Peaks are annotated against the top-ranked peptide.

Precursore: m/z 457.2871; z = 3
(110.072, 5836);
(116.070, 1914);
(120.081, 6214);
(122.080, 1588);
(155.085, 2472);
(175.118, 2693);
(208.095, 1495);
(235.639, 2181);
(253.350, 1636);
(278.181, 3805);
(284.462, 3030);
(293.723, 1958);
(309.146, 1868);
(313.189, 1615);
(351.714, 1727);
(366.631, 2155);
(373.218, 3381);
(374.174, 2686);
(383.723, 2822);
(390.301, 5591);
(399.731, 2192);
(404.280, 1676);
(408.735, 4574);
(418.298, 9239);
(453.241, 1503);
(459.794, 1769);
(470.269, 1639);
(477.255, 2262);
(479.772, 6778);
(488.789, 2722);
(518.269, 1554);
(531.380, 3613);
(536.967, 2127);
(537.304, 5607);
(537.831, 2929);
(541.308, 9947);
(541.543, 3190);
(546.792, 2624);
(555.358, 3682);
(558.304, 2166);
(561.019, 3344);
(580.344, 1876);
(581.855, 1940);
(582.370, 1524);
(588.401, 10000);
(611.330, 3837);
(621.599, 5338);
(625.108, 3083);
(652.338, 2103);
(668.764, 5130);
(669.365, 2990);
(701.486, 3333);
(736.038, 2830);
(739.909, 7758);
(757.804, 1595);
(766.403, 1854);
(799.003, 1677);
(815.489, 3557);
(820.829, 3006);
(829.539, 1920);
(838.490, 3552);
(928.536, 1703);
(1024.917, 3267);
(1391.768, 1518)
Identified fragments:
* 175.118 = y1 +R
* 373.218 = y3 +PT
* 470.269 = y4 +P
* 235.639 = y4++
* 541.308 = y5 +A
* 669.365 = y6 +Q
* 418.298 = b1 +[TMTpro]-L
* 531.380 = b2 +L
* 588.401 = b3 +G
* 701.486 = b4 +L
* 829.539 = b5 +Q
* 453.241 = y4-NH3
* 652.338 = y6-NH3
* 390.301 = a1
Shortlist:
  [TMTpro]-LLGLQAPPTR [0.99]
PTMs: a TMTpro tag on the N-terminus | Molecular formula: C56[13C]7H109N15[15N]2O16 | Calculated mass: 1368.8414 Da | Mass error: -1.4 ppm | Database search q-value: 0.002 | Taxon: Homo sapiens | Specificity: one end was not made by the enzyme | Stretches of unproven order: P8-T9

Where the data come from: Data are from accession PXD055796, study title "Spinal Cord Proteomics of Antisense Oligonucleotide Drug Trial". Sample origin: Homo sapiens. Recorded for this sample: run type: fraction series; material: spinal cord tissue; extract: high-pH reversed-phase peptide fraction; fraction: 25. Proteolysis was carried out with trypsin. The instrument in this experiment was Orbitrap Astral; ions were fragmented by HCD.